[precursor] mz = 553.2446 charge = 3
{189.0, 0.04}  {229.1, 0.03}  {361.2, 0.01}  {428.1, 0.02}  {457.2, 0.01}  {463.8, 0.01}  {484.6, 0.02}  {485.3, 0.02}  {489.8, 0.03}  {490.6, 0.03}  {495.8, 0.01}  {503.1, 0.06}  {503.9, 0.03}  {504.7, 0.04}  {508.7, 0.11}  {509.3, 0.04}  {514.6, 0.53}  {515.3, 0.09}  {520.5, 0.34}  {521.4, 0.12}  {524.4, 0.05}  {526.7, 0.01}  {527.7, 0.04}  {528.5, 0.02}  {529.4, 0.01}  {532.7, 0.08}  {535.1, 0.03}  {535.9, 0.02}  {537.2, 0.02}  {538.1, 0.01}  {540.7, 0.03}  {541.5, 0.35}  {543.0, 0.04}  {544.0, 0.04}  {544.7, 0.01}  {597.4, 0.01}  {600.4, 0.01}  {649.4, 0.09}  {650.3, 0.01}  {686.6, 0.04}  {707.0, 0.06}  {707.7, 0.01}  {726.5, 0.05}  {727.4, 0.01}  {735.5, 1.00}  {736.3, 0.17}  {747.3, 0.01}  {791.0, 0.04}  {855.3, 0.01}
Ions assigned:
| m/z | ion |
|---|---|
| 189.0 | b(2) |
| 508.7 | b(11)-H2O++ |
| 520.5 | parent-H3PO4+++ |
| 524.4 | y(15)+++ |
| 532.7 | y(10)-H2O++ |
| 541.5 | y(10)++ |
| 649.4 | y(12)++ |
| 686.6 | y(14)-H3PO4++ |
| 707.0 | y(13)++ |
| 735.5 | y(14)++ |
Candidates, best first:
1. STGDSQNLGSSS[Phospho]PGRK (confidence 0.50)
2. STGDSQNLGS[Phospho]SSPGRK (confidence 0.25)
3. STGDSQNLGSS[Phospho]SPGRK (confidence 0.25)

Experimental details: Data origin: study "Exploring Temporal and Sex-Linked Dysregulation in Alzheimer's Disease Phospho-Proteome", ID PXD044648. Taxon: Mus musculus. Sample conditions: material: hippocampus; time: 9 months of age; extract: TiO2-enriched phosphopeptides. Digestion of the proteins employed trypsin. Instrument: LTQ Orbitrap Elite; fragmentation: CID. MS2 resolution: low (0.5 m/z tolerance).